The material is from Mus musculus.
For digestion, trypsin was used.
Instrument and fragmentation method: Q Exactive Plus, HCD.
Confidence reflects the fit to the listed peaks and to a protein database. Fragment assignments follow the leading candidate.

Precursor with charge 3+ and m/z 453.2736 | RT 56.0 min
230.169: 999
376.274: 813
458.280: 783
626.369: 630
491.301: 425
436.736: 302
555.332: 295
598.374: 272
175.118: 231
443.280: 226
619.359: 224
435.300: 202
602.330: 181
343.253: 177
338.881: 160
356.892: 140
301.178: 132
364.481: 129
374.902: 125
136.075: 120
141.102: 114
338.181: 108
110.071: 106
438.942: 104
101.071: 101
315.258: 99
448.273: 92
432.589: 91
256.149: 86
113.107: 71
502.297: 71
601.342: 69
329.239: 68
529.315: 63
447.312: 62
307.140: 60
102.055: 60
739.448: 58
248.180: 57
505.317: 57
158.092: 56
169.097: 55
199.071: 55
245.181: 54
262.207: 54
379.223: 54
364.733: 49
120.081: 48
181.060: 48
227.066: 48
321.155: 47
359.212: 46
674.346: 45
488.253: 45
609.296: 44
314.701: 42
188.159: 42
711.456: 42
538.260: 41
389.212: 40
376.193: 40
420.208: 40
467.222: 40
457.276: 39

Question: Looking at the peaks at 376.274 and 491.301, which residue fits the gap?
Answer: The spacing of 115.027 matches aspartate (D), whose residue mass is 115.027.

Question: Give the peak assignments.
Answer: 101.071 = Imm-Q, 141.102 = internal-PA-CO, 169.097 = internal-PA, 230.169 = cleaved tag, 301.178 = y_3-H2O++, 315.258 = a_1, 343.253 = b_1, 376.274 = y_1, 458.280 = b_2, 491.301 = y_2, 555.332 = b_3, 598.374 = a_4, 601.342 = y_3-H2O, 602.330 = y_3-NH3, 619.359 = y_3, 626.369 = b_4, 711.456 = a_5, 739.448 = b_5

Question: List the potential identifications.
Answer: (tmt)-LDPALQDK(tmt) [very high]

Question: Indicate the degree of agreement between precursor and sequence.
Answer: Against the calculated m/z of 453.2746, the error is -2.1 ppm.

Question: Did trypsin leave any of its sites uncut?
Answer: Missed cleavages: none.

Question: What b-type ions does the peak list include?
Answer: b1, b2, b3, b4 and b5.

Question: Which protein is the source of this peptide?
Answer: Golgi apparatus protein 1 (Glg1, Q61543), residues 627 to 634.